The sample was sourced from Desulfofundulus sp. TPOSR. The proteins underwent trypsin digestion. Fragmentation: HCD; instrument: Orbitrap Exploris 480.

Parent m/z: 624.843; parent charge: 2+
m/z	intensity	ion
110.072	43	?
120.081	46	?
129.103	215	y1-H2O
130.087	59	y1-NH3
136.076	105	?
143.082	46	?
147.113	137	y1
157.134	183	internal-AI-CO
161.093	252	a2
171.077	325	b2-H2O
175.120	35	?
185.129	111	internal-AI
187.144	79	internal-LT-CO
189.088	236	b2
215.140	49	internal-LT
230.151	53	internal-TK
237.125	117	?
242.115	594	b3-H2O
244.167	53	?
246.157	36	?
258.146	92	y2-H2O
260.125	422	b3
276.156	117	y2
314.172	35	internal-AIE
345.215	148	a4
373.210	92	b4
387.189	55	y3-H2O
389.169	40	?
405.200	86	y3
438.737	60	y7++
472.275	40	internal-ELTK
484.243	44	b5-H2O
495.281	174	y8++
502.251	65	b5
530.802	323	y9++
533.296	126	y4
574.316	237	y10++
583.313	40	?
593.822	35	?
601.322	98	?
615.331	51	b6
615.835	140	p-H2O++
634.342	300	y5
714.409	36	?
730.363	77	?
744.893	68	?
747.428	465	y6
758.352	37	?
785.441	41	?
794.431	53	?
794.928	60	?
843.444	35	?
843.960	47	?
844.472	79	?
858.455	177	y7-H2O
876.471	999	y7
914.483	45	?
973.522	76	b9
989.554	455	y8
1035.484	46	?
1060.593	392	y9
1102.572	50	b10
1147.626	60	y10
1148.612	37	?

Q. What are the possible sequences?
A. TSAIELTKEEK
ID confidence: almost certain

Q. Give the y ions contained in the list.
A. y1, y2, y3, y4, y5, y6, y7, y8, y9 and y10.

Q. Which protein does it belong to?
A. ATP synthase subunit delta (atpH, A0A1M6HNW3, Desulfofundulus thermosubterraneus), residues 113 to 123.

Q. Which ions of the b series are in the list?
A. b2, b3, b4, b5, b6, b9 and b10.